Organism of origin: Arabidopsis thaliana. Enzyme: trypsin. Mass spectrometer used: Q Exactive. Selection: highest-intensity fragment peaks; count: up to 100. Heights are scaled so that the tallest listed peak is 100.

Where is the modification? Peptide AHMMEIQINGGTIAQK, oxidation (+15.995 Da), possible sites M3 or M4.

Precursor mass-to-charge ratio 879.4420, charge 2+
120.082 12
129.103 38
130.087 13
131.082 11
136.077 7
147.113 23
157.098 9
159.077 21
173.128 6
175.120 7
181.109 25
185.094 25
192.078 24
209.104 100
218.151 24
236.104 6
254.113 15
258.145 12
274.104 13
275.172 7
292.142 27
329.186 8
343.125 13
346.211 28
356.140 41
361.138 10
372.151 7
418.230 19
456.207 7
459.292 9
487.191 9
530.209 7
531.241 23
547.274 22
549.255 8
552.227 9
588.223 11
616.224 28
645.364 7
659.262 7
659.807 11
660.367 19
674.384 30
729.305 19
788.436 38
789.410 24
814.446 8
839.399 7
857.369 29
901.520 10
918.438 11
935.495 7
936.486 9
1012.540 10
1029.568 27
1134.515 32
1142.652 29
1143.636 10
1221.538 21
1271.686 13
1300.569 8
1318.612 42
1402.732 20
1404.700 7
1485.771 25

The residue carrying it is M3: AHM(+15.99)MEIQINGGTIAQK. With the modification on M3 there is a fit to b3 at 356.140 and y13 at 1402.732; with it on M4 there is not.

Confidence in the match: 0.99
Peak identities:
y1-H2O	129.10
y1-NH3	130.09
GT-CO internal	131.08
y1	147.11
GT internal	159.08
a2	181.11
b2	209.10
y2-NH3	258.15
y2	275.17
b3-CH4SO	292.14
y3-NH3	329.19
y3	346.21
b3	356.14
y4	459.29
b5-CH4SO	552.23
b5	616.22
y7	674.38
b6	729.31
y8	788.44
b7	857.37
y9	901.52
y10-NH3	1012.54
y10	1029.57
y11	1142.65
y12	1271.69
y13	1402.73
y14-CH4SO	1485.77